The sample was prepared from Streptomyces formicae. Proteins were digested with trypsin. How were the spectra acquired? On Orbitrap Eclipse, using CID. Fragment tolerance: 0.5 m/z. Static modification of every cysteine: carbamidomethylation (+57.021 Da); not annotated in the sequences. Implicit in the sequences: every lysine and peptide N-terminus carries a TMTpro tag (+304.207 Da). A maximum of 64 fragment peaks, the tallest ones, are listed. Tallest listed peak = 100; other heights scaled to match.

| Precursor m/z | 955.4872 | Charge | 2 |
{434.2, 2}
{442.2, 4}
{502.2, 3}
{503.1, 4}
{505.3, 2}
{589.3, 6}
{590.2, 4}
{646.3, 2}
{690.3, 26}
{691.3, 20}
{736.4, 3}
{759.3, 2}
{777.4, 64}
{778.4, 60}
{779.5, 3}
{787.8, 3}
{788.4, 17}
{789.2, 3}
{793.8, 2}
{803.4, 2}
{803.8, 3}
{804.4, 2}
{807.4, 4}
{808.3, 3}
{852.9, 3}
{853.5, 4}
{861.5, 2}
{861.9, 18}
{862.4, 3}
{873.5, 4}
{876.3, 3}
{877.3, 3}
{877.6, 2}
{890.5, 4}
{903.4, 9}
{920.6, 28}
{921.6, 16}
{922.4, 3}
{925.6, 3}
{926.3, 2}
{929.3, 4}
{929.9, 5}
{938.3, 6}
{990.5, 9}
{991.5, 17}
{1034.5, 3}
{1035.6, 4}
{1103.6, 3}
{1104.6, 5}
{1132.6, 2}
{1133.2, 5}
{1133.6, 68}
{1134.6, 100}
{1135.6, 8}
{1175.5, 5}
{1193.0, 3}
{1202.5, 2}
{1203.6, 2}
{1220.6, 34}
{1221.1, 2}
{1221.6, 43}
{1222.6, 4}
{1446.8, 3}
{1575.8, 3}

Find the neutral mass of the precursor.
(m/z − 1.00728) × 2 = 1908.960 Da.

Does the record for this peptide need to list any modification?
The answer is no.

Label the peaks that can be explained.
y(6) 690.3
y(7) 777.4
y(9) 990.5
y(10) 1103.6
b(1) 434.2
b(2) 505.3
b(4) 736.4
b(5) 807.4
b(6) 920.6
b(7) 1034.5
b(8) 1133.6
b(9) 1220.6
y(7)-H2O 759.3
b(6)-NH3 903.4
b(9)-H2O 1202.5
b(9)-NH3 1203.6
b(5)+i 808.3
b(6)+i 921.6

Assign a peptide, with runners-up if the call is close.
EACAALNVSPQEFGL - 0.99

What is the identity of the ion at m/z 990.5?
The signal at m/z 990.5 corresponds to y(9), namely the last 9 residues (NVSPQEFGL), charge 1+.

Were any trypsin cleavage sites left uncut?
No.

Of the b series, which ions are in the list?
b1, b2, b4, b5, b6, b7, b8 and b9.